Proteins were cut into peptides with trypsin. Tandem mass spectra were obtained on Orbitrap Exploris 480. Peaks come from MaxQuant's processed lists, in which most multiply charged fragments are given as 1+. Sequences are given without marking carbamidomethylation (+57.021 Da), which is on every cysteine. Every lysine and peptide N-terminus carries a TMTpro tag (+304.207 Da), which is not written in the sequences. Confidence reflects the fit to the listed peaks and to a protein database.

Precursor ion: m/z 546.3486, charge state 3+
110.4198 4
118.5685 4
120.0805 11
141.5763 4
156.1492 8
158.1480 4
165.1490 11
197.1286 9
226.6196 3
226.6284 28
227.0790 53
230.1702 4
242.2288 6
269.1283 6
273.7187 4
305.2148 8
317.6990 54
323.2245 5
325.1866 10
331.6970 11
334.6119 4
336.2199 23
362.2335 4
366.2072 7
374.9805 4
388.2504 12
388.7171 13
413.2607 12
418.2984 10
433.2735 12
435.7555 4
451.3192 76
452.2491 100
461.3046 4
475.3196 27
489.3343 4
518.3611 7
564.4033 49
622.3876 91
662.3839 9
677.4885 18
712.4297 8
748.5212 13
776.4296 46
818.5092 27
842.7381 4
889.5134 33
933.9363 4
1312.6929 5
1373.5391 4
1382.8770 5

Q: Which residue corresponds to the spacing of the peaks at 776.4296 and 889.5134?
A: Difference 113.0838, in line with leucine or isoleucine (L/I) (residue mass 113.0841).

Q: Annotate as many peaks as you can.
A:
- 451.32: y1 +K
- 564.40: y2 +L
- 677.49: y3 +L
- 748.52: y4 +A
- 452.25: b1 +M(+15.99)
- 662.38: b3 +PL
- 776.43: b4 +N
- 889.51: b5 +L
- 712.43: b4-CH4SO
- 325.19: internal PLN
- 622.39: internal PLNLAL
- 305.21: intact tag

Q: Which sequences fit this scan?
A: M(+15.99)PLNLALLK
How sure: confident